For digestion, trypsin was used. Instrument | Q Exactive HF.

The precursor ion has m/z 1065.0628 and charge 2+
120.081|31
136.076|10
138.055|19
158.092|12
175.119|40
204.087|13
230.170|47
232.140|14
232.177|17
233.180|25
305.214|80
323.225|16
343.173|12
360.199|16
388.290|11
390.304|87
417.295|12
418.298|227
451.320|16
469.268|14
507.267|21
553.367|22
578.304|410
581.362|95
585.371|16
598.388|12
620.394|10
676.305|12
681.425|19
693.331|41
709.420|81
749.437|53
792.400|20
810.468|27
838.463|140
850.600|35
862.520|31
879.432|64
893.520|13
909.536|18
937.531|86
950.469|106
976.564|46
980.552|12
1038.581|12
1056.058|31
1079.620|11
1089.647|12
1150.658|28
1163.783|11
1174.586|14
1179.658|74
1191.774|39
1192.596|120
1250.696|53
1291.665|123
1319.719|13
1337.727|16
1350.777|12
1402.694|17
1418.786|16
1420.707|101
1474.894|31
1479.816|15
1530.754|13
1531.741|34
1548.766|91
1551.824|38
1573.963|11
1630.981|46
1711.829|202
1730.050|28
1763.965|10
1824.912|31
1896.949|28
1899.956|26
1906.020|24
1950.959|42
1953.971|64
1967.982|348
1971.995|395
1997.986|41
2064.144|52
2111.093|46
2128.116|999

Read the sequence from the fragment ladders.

The precursor is at m/z 1065.0628, its charge is 2+, and its neutral mass is 2128.111 Da.

y ions read from the C-terminal end; the starting point is water plus a proton (19.018):
y1 175.119: +156.101 = R
y2 232.140: +57.021 = G
y3 360.199: +128.059 = Q
y4 507.267: +147.068 = F
y5 578.304: +71.037 = A
y6 693.331: +115.027 = D
y7 792.400: +99.069 = V
y8 879.432: +87.032 = S
y9 950.469: +71.037 = A
y11 1192.596: +242.127 = possibly E + L/I (order not shown)
y12 1291.665: +99.069 = V
y13 1420.707: +129.042 = E
y14 1548.766: +128.059 = Q
y15 1711.829: +163.063 = Y
The gap from the last y ion to the whole peptide (MH+) is 417.29, which corresponds to L/I with the terminal +304.21

b ions in order from the N-terminus, measured from a proton (1.007):
b1 418.298: +417.291 = L/I with the terminal +304.21
b2 581.362: +163.064 = Y
b3 709.420: +128.058 = Q
b4 838.463: +129.043 = E
b5 937.531: +99.068 = V
b7 1179.658: +242.127 = possibly E + L/I (order not shown)
b8 1250.696: +71.038 = A
b9 1337.727: +87.031 = S
b11 1551.824: +214.097 = possibly D + V (order not shown)

Result: [TMTpro]-LYQEV[gap 242.127]ASVDAFQGR, incomplete where a mass is shown. Any L could be I.

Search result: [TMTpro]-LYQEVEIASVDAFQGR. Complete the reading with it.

242.127 Da is EI, whose residues add up to 242.127.
Its calculated mass is 2128.113 Da, and the precursor gives 2128.111.

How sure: 0.99
Explained peaks:
ion	m/z
immonium F	120.081
immonium Y	136.076
y1-NH3	158.092
y1	175.119
y2	232.140
intact tag	305.214
y3-NH3	343.173
y3	360.199
a1	390.304
b1	418.298
y4	507.267
a2	553.367
y5	578.304
b2	581.362
y6-NH3	676.305
a3	681.425
y6	693.331
b3	709.420
y7	792.400
a4	810.468
b4	838.463
y8	879.432
a5	909.536
b5	937.531
y9	950.469
precursor-H2O++	1056.058
y11-H2O	1174.586
b7	1179.658
y11	1192.596
b8	1250.696
y12	1291.665
b9-H2O	1319.719
b9	1337.727
y13-H2O	1402.694
b10-H2O	1418.786
y13	1420.707
y14-H2O	1530.754
y14-NH3	1531.741
y14	1548.766
b11	1551.824
y15	1711.829